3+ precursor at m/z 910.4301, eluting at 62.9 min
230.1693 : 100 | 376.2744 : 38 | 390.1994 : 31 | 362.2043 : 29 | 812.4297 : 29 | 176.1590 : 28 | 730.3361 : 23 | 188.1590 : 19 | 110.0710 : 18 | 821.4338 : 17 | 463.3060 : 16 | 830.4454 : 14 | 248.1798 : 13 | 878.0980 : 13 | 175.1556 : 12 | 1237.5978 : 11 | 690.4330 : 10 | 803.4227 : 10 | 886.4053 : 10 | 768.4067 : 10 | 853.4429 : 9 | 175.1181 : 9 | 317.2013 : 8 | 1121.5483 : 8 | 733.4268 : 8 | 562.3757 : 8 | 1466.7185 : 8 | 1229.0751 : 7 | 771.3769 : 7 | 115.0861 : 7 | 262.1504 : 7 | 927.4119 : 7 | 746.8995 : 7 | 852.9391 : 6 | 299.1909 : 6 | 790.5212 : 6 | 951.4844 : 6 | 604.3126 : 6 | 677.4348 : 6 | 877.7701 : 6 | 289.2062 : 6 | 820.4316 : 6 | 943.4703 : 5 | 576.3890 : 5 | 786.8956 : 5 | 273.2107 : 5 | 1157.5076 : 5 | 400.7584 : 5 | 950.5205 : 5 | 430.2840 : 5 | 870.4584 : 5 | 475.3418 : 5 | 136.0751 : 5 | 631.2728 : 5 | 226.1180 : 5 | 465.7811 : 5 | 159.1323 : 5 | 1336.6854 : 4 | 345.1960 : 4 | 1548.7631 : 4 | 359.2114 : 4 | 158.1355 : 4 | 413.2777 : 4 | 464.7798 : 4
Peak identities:
376.27 → y1 +K[TMT6plex]
463.31 → y2 +S
562.38 → y3 +V
690.43 → y4 +Q
950.52 → y6 +ME
1336.69 → y10
746.90 → y11²⁺ +R
852.94 → y13²⁺ +PD
390.20 → b1 +[TMT6plex]-C[Carbamidomethyl]
730.34 → b4 +PQD
951.48 → y15-H3PO4²⁺
1121.55 → y18-H3PO4²⁺
927.41 → b6-H3PO4
362.20 → a1
877.77 → prec-H3PO4³⁺
230.17 → intact tag
853.44 → y13²⁺+i
878.10 → prec-H3PO4³⁺+i
Match: [TMT6plex]-C[Carbamidomethyl]PQDQS[Phospho]PDRVGTEMEQVSK[TMT6plex] (0.98)
Molecular formula: C103[13C]8H184N29[15N]2O42PS2 | Calculated mass: 2728.2603 Da | Share of listed intensity explained: 46% | Backbone bonds with an ion: 10 of 18 | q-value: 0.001 | From protein: GDNF-inducible zinc finger protein 1 (GZF1, Q9H116) | Protein positions: 260-278 | Neutral mass: 2728.268 Da

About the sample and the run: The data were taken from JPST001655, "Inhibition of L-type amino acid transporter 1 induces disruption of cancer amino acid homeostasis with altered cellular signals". The sample derives from Homo sapiens. Sample details: material: biliary tract cancer cells; strain: KKU-055; time: 30 min; extract: Fe(III)-IMAC phosphopeptide enrichment. The protease used was trypsin. The spectra were recorded on Q Exactive.